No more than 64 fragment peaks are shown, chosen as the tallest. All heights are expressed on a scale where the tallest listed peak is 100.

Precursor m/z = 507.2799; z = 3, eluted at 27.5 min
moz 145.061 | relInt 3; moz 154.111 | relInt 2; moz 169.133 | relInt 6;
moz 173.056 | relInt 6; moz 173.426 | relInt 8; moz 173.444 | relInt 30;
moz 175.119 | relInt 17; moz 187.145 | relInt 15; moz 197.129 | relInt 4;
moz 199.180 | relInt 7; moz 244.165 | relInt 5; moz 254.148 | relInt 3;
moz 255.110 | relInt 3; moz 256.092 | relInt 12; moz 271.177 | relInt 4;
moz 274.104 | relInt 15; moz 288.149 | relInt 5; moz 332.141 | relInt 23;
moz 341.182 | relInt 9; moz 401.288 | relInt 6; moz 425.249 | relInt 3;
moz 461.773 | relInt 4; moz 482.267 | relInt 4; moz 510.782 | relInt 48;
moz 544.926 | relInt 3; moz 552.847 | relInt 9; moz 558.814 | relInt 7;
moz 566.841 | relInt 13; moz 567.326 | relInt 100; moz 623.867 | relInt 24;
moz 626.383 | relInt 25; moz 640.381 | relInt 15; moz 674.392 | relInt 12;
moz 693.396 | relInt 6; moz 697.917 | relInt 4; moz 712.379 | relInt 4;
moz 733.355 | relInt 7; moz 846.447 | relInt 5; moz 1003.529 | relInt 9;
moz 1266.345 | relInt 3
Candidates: {"GDTILGNRYEIIR": "high, 99%"}
Modified residues: none
Chemical formula: C66H110N20O21
Calculated mass: 1518.8154 Da
Intensity explained: 56%
Backbone bonds with an ion: 9 of 12
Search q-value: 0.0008
Source protein: non-specific serine/threonine protein kinase (stk, Q182R7)
Protein's organism: Clostridioides difficile
Residues whose order the peaks leave open: G1-D2, Y9-E10
Identified fragments:
m/z 175.119: y1
m/z 401.288: y3
m/z 693.396: y5
m/z 425.249: y6^2
m/z 482.267: y7^2
m/z 510.782: y8^2
m/z 567.326: y9^2
m/z 623.867: y10^2
m/z 674.392: y11^2
m/z 173.056: b2
m/z 274.104: b3
m/z 271.177: y2-NH3
m/z 1003.529: y8-NH3
m/z 558.814: y9-NH3^2
m/z 256.092: b3-H2O
m/z 145.061: a2

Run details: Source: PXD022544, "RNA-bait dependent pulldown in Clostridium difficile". Material from Clostridioides difficile 630 was analysed. Digestion protease: trypsin. Instrument: Orbitrap Fusion, HCD.